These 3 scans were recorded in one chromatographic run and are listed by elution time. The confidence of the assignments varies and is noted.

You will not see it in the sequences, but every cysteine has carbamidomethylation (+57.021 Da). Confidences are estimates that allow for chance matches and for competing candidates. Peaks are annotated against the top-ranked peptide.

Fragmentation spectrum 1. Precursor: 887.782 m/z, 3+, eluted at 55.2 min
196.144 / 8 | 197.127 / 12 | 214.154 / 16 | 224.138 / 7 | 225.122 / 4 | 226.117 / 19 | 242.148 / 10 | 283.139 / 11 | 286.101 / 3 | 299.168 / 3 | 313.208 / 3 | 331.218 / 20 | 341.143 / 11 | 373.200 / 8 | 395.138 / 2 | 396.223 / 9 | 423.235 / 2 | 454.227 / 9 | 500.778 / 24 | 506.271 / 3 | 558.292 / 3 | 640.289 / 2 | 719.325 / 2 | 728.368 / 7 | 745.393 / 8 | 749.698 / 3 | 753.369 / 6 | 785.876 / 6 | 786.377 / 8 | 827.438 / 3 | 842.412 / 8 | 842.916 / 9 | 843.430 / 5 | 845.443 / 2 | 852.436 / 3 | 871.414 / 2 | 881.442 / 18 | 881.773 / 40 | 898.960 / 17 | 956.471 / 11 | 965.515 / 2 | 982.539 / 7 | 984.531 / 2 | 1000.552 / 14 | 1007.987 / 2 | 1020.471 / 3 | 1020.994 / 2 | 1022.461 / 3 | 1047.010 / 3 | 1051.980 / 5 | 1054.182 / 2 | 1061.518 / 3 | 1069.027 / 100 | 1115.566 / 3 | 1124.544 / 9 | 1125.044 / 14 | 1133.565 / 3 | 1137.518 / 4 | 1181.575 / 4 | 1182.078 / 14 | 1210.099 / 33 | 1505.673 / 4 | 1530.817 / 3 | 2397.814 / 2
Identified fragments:
- 331.22: y2 +RR
- 745.39: y6
- 373.20: y6++
- 1000.55: y9 +GVV
- 500.78: y9++
- 1115.57: y10 +D
- 558.29: y10++
- 785.88: y13++ +YYE
- 842.41: y14++ +I
- 898.96: y15++ +I
- 956.47: y16++ +D
- 1069.03: y18++ +PQ
- 1181.58: y20++ +PQ
- 1210.10: y21++ +G
- 242.15: b2 +QL
- 299.17: b3 +G
- 396.22: b4 +P
- 313.21: y2-H2O
- 728.37: y6-NH3
- 827.44: y7-NH3
- 982.54: y9-H2O
- 1124.54: y19-NH3++
- 224.14: b2-H2O
- 225.12: b2-NH3
- 506.27: b5-H2O
- 214.15: a2
- 881.44: precursor-H2O+++
- 881.77: precursor-NH3+++
- 197.13: int. VP
- 226.12: int. PQ
- 283.14: int. GPQ
- 341.14: int. PQD
- 454.23: int. PQDI
- 786.38: y13++ isotope
- 842.92: y14++ isotope
- 1125.04: y19-NH3++ isotope
- 1182.08: y20++ isotope
Proposed peptide: QLGPQPQDIIYYEDGVVPTTDRR isolated at M+1 [90%]
Taxon: Homo sapiens

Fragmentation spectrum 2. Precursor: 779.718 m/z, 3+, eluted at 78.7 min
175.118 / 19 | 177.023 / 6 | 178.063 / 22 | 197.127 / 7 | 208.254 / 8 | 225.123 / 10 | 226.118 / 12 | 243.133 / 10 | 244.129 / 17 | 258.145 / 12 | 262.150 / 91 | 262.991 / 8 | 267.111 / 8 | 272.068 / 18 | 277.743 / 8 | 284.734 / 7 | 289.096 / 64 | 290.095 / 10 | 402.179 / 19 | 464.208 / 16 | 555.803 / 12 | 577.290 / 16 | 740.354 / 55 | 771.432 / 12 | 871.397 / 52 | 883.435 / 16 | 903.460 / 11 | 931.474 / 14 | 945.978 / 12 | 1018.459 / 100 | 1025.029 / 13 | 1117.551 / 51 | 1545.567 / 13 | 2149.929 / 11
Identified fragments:
- 175.12: y1 +R
- 262.15: y2 +S
- 464.21: y4 +SD
- 577.29: y5 +L
- 740.35: y6 +Y
- 871.40: y7 +M
- 1018.46: y8 +F
- 1025.03: y17++
- 289.10: b2 +CQ
- 402.18: b3 +L
- 272.07: b2-NH3
- 258.15: int. SLG
- 290.10: int. SDS
Proposed peptide: CQLKSLGFDK[+43.0058]VFMYLSDSR [65%]; CQLK[+43.0058]SLGFDKVFMYLSDSR [35%]
Taxon: Homo sapiens

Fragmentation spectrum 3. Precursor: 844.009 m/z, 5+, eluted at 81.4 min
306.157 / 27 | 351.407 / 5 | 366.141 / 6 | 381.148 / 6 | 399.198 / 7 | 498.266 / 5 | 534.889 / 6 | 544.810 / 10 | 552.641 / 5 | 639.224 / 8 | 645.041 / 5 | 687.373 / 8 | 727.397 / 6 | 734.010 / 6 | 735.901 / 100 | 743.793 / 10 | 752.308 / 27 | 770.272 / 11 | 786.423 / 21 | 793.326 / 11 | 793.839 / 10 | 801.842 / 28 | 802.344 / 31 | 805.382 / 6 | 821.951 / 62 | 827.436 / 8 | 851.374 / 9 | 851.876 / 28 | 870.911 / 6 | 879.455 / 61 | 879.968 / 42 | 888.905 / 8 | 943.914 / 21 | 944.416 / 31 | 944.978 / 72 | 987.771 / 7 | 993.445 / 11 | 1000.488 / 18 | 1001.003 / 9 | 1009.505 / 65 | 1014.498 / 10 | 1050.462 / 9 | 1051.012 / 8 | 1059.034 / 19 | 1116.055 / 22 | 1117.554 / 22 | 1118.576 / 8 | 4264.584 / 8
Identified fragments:
- 306.16: y2 +MR
- 544.81: y9++
- 687.37: y12++ +GID
- 735.90: y13++ +P
- 786.42: y14++ +T
- 821.95: y15++ +A
- 879.46: y16++ +D
- 944.98: y17++ +M
- 1009.51: y18++ +E
- 1059.03: y19++ +V
- 1116.06: y20++ +N
- 381.15: b3 +NHE
- 639.22: b5 +EE
- 770.27: b6 +M
- 752.31: b12++
- 801.84: b13++ +V
- 534.89: b13+++
- 851.37: b14++ +V
- 943.91: b16++ +GQ
- 993.45: b17++ +V
- 1050.46: b18++ +N
- 727.40: y13-NH3++
- 1000.49: y18-H2O++
- 743.79: b12-NH3++
- 793.33: b13-NH3++
- 399.20: int. GQVN
- 802.34: b13++ isotope
- 944.42: b16++ isotope
Proposed peptide: NHEEEMKEFSNQVVGQVNVEMDATPGIDLTRVLAEMR [99%]
Taxon: Homo sapiens

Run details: The sample material stems from Homo sapiens. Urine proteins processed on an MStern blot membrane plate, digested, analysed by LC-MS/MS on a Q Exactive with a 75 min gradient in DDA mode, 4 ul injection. Recorded for this sample: material: urine; method: MStern blot, Q Exactive, 75 min gradient, DDA. The proteins were cleaved with trypsin. Fragmented using HCD.